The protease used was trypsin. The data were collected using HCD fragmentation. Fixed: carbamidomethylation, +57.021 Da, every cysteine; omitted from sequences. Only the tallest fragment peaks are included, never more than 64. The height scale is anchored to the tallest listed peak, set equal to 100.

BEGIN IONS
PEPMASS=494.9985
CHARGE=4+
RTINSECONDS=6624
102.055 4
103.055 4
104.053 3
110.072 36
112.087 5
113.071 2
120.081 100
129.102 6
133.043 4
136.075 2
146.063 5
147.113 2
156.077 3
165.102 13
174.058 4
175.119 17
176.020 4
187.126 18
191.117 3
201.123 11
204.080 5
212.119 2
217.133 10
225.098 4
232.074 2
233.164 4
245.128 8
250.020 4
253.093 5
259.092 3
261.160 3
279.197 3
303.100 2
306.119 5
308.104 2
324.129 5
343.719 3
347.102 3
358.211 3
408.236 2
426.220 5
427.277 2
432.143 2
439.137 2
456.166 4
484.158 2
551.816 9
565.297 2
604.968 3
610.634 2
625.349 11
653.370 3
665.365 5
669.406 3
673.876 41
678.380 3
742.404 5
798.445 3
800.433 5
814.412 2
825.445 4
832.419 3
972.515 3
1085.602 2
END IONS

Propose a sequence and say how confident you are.
FCADHPFLFFIRHNR - 0.99

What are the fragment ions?
  175.119 y1 +R
  426.220 y3 +HN
  551.816 y8^2
  625.349 y9^2 +F
  673.876 y10^2 +P
  742.404 y11^2 +H
  610.634 y14^3 +CAD
  308.104 b2 +FC
  565.297 y4-17
  678.380 y5-17
  825.445 y6-17
  972.515 y7-17
  1085.602 y8-17
  665.365 y10-17^2
  204.080 int(CA-28)
  217.133 int(PF-28)
  225.098 int(DH-28)
  232.074 int(CA)
  233.164 int(FL-28)
  245.128 int(PF)
  253.093 int(DH)
  261.160 int(FL)
  324.129 int(ADH)
  347.102 int(CAD)
  358.211 int(PFL)
  484.158 int(CADH)
  110.072 imm. H
  112.087 imm. R-17
  120.081 imm. F
  133.043 imm. C(cam)